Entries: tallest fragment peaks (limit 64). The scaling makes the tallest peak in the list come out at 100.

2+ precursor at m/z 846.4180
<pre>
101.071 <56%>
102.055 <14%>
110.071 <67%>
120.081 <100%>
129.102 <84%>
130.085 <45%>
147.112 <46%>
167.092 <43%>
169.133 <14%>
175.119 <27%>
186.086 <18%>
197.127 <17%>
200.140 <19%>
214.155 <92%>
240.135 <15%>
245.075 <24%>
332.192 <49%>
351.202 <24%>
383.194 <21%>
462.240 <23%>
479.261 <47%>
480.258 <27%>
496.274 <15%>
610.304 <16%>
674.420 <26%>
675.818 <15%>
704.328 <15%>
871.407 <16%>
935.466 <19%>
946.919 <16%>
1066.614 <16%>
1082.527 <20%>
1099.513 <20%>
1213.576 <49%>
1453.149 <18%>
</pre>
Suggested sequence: AITH[Carbamidomethyl]LNNNFMFGQK
Reliability: 60%
Lower-ranked matches: [Carbamidomethyl]-AITHLNNNFMFGQK (confidence 5%)
Localization is not certain.
Observed mass: 1690.821 Da
Assignments for the first candidate:
120.081  imm(F)
129.102  y1-H2O
110.071  imm(H)
101.071  imm(Q)
1213.576  b10
332.192  y3
479.261  y4
147.112  y1
130.085  y1-NH3
480.258  b4
462.240  b4-H2O
1082.527  b9
1099.513  y9
935.466  b8
186.086  GQ internal
610.304  y5
871.407  y7

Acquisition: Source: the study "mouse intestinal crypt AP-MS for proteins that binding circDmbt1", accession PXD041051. The biological source of the sample is Mus musculus. This study looks for mouse intestinal crypt proteins that bind the circular RNA circDmbt1. Crypt protein extracts were pulled down with a biotin-labelled circDmbt1 probe or a control probe and analysed by mass spectrometry. Recorded for this sample: material: intestinal crypt protein extract; treatment: circDmbt1 RNA probe pull-down; extract: biotin RNA probe pull-down eluate. Protease for the digest: trypsin. The instrument in this experiment was Q Exactive; ions were fragmented by HCD.